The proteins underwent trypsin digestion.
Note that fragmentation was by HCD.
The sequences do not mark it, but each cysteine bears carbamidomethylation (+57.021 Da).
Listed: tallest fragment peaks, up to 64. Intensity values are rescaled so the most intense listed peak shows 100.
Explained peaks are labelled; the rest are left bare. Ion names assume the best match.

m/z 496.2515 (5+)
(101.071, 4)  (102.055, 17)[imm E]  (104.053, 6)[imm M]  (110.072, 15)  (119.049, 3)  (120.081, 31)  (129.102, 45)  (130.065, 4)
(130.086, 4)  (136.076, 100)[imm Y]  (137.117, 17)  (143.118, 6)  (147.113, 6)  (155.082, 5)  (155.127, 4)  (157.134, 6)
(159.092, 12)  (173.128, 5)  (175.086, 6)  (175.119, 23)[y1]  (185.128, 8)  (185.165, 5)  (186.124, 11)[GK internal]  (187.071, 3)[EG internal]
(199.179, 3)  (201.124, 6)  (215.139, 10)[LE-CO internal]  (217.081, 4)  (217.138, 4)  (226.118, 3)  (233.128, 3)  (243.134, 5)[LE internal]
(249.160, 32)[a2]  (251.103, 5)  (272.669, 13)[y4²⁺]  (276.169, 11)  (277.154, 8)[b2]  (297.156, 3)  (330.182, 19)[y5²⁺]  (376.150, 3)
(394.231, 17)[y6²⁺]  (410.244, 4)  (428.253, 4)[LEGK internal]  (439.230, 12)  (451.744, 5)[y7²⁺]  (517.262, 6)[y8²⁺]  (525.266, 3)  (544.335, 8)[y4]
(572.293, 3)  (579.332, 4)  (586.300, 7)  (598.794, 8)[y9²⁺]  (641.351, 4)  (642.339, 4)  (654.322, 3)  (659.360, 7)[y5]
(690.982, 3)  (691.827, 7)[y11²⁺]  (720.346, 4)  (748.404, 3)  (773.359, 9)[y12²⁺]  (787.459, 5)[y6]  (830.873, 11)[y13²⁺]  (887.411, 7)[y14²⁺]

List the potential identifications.
IYLEGKIDYGEYMDKN[+0.9840]NVRR
Match probability: 90%
Other possibilities: IYLEGKIDYGEYMDKNN[+0.9840]VRR, 5%
Positional isomers that this scan does not fully resolve.

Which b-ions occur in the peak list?
b2.

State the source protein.
Single-stranded DNA-binding protein, mitochondrial (SSBP1, Q04837), residues 108 to 127.

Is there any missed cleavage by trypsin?
Cleavage did not occur after K6, K15 and R19; the total is 3.